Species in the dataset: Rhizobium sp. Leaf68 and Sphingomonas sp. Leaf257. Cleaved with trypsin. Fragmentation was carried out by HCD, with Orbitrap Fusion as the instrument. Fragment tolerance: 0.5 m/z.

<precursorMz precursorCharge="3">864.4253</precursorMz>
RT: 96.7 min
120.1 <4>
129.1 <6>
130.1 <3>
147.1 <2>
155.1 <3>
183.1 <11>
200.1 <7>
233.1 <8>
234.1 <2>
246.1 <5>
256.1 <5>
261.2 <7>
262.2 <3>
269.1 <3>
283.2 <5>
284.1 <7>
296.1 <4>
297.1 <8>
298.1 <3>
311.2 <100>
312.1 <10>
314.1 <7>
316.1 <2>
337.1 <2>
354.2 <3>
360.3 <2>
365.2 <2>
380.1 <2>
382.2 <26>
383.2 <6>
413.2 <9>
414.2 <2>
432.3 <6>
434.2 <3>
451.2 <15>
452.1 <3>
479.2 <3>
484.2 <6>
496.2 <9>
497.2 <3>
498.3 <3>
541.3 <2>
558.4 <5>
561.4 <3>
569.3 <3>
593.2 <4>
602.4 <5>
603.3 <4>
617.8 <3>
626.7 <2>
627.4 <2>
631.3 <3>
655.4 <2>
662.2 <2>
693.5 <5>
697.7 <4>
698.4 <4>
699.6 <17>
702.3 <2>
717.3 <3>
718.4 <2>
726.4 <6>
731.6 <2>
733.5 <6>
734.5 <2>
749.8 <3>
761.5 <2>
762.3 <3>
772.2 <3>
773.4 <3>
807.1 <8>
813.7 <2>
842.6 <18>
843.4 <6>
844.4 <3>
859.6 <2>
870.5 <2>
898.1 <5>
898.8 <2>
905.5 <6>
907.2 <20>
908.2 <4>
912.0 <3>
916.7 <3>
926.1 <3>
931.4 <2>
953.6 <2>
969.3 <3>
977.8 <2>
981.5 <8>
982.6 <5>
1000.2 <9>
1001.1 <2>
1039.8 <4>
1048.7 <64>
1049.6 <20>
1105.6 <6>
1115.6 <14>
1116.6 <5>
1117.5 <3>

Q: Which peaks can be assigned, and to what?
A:
y1 +K 147.1
y2 +V 246.1
y4 +GE 432.3
y5 +E 561.4
y9 905.5
y11 +PI 1115.6
y15^2+ 733.5
y16^2+ +F 807.1
y17^2+ +A 842.6
y19^2+ +WE 1000.2
y20^2+ +P 1048.7
y20^3+ 699.6
y21^2+ +N 1105.6
b2 +(-17.03)-QA 183.1
b3 +Q 311.2
b4 +A 382.2
b5 +N 496.2
y1-18 129.1
b4-17 365.2
b5-17 479.2
b7-17 762.3
a2 155.1
a3 283.2
y18^2+ or b18-18^2+ 907.2
imm(F) 120.1
b4 isotope 383.2
b5 isotope 497.2
y11 isotope 1116.6

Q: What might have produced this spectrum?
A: (-17.03)-QAQANPWEAFAAAHPIGSTVEGEVK
Conf.: almost certain, 99%

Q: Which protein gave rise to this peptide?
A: 30S ribosomal protein S1 (rpsA, A0A147J5T8, Sphingomonas sanguinis), residues 355 to 379.

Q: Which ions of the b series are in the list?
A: b2, b3, b4 and b5.

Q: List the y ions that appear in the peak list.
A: y1, y2, y4, y5, y9, y11, y15, y16, y17, y19, y20 and y21.